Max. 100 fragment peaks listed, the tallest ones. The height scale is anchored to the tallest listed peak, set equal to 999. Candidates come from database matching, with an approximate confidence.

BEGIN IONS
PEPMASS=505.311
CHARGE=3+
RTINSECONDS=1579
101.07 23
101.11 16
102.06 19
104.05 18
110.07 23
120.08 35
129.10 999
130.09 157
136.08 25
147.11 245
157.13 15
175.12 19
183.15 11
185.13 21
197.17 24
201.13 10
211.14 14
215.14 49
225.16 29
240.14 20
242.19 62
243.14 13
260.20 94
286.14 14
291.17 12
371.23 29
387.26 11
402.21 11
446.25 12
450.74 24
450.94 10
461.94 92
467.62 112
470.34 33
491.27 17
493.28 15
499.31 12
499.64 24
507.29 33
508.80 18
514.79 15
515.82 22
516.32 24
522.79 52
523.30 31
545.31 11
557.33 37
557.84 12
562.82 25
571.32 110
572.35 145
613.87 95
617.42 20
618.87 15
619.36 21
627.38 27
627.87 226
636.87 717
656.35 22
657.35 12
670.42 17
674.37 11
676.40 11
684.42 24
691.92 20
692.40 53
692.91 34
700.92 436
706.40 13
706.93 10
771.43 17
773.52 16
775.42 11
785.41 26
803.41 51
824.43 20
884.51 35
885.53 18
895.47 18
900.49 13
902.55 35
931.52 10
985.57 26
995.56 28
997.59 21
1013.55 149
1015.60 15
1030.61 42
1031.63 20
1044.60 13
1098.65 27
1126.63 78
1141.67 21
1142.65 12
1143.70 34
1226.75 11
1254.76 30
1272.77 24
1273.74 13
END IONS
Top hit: LKELQERFPLLK
Confidence: 99%
Modifications: none | Molecular formula: C71H120N18O18 | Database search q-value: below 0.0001 | Residues whose order the peaks leave open: R7-F8
Ions assigned:
101.07  Imm-Q
101.11  Imm-K
102.06  Imm-E
120.08  Imm-F
129.10  y1-H2O
130.09  y1-NH3
147.11  y1
183.15  internal-PL-CO
211.14  internal-PL
215.14  internal-EL-CO
225.16  b2-NH3
242.19  b2
243.14  internal-EL
260.20  y2
371.23  b3
387.26  y6 2+
467.62  y11 3+
470.34  y4
499.31  p-H2O 3+
507.29  y8-NH3 2+
522.79  b8 2+
562.82  b9-NH3 2+
571.32  b9 2+
572.35  y9 2+
618.87  b10-H2O 2+
619.36  b10-H2O 2+ 13C
627.87  b10 2+
636.87  y10 2+
691.92  y11-H2O 2+
692.40  y11-NH3 2+
700.92  y11 2+
773.52  y6
885.53  y7-NH3
902.55  y7
1030.61  y8
1044.60  b8
1143.70  y9

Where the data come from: Sample organism: Desulfofundulus sp. TPOSR. Sample details: strain: TPOSR (DSM 110707); genome: GCF_011393055.1; material: cells; treatment: lactate (20 mM) as electron donor; time: mid-exponential phase. Proteins were subjected to digestion with trypsin. Fragmentation: HCD; instrument: Orbitrap Exploris 480.